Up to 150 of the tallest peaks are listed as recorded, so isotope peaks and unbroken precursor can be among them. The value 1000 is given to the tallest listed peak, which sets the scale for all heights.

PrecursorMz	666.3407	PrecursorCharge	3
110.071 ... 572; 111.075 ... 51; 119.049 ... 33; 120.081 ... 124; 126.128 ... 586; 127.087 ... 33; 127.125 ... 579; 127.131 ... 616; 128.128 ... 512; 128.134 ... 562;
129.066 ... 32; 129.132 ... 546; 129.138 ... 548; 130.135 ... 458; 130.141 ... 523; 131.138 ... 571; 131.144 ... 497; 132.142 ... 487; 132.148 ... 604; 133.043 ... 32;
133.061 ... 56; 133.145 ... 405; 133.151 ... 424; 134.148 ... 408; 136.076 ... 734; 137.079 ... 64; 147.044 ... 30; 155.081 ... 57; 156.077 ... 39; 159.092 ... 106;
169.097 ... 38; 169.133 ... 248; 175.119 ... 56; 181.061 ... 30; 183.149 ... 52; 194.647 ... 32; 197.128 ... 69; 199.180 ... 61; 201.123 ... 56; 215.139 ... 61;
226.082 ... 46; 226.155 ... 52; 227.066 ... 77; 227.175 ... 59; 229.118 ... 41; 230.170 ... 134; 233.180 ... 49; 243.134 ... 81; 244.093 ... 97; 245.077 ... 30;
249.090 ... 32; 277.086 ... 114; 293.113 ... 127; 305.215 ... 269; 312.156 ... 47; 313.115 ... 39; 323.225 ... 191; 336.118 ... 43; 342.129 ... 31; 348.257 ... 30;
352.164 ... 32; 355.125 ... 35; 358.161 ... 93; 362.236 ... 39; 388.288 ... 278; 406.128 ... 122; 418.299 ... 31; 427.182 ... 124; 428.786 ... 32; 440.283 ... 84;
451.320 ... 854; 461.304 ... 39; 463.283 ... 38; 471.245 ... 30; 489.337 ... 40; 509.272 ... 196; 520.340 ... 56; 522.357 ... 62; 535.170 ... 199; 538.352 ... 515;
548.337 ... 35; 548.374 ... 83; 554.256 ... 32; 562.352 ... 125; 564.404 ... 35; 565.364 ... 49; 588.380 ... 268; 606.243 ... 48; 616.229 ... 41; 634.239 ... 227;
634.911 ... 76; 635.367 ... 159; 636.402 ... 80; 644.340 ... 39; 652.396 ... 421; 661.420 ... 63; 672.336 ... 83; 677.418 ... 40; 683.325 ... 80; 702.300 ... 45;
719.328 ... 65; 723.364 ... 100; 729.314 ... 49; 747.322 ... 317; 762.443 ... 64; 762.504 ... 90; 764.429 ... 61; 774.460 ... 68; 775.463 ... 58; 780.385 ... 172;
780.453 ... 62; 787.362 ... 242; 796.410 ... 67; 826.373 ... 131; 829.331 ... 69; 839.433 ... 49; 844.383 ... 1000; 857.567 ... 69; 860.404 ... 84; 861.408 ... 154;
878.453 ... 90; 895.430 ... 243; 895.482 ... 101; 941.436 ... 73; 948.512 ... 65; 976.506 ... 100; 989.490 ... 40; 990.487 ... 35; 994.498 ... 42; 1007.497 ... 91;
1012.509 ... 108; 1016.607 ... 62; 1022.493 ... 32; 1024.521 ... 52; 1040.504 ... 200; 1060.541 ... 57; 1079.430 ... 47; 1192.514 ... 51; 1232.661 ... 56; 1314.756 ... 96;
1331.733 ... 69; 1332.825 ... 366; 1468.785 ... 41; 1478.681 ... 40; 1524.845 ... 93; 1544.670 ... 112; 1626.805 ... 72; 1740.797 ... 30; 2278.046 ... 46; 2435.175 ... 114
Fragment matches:
reporter	126.128
reporter	127.125
reporter	127.131
reporter	128.128
reporter	128.134
reporter	129.132
reporter	129.138
reporter	130.135
reporter	130.141
reporter	131.138
reporter	131.144
reporter	132.142
reporter	132.148
reporter	133.145
reporter	133.151
reporter	134.148
a2	249.090
b2	277.086
tag ion	305.215
b3-CH4SO	342.129
internal EEV	358.161
b3	406.128
y1	451.320
internal EEVL	471.245
y2-H2O	520.340
b4	535.170
y2	538.352
a5	606.243
b5-H2O	616.229
b5	634.239
y3-NH3	635.367
y3	652.396
b6-CH4SO	683.325
a6	719.328
b6-H2O	729.314
b6	747.322
y4-H2O	762.443
y4	780.453
b7-CH4SO	796.410
b7	860.404
y5-NH3	878.453
y5	895.482
y6-NH3	1007.497
y6	1024.521
Assignment: M(+15.99)EEEVLLLEDQNSK(+304.21) [0.99]
PTMs: oxidation on M1 and a TMTpro tag on K14
Calculated mass: 1995.9995 Da
Intensity explained: 55%
Backbone bonds with an ion: 12 of 13
Observed mass: 1996.000 Da

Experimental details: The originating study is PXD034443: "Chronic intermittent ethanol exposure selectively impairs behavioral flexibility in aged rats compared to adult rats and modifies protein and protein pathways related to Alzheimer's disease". Sample species: Rattus norvegicus. Sample conditions: material: hippocampus; time: young adult (8 weeks old at start); tmt mix: ethanol gavage and water gavage rats; fraction: 24. The proteins had been digested by trypsin. The mass spectrometer used for acquisition was Q Exactive HF.